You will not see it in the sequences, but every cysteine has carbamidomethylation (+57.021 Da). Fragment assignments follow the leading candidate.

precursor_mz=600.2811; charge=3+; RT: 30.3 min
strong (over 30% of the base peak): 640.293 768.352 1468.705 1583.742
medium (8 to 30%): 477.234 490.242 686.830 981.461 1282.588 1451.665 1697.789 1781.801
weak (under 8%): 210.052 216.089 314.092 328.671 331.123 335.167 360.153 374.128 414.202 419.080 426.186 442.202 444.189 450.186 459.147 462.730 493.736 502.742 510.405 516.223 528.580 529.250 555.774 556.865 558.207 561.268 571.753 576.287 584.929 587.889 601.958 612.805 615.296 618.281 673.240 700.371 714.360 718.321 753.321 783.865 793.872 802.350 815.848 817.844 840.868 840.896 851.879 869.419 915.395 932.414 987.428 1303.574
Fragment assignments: y5 477.23 | y6 +Y 640.29 | y7 +Q 768.35 | y9 +NV 981.46 | y11^2 +DK 612.81 | y13 +PF 1468.71 | y13^3 490.24 | y14 +D 1583.74 | y14^3 528.58 | y15 +N 1697.79 | b3 +TND 331.12 | b8 932.41 | y13-17 1451.67 | y14-17^2 783.87 | y15-17^2 840.87 | b6-17 673.24 | b8-17 915.40 | b10-17^2 571.75 | b15-18^2 817.84 | int. DPF 360.15
Putative peptide: TNDPFDKNVQYDSAGK
Estimated confidence: 0.99
Other candidates: nothing close
Mods: none | Chemical formula: C77H115N21O29 | Precursor mass error: +2.5 ppm | Intensity explained: 58% | Backbone bonds with an ion: 9 of 15 | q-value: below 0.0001 | Source protein: Outer membrane receptor for ferrienterochelin and colicins (SAMN05444388_108106, A0A1M5RDD6) | Location: 699-714 | Observed mass: 1797.821 Da

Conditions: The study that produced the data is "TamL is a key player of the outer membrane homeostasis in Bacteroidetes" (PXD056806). The sample was prepared from Flavobacterium johnsoniae. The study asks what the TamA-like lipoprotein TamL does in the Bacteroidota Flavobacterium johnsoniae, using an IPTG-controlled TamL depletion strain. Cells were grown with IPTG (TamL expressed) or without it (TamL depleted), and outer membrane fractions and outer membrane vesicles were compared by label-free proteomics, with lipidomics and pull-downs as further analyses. Sample details: medium: CYE medium. The proteins underwent trypsin digestion. MS used: timsTOF Pro.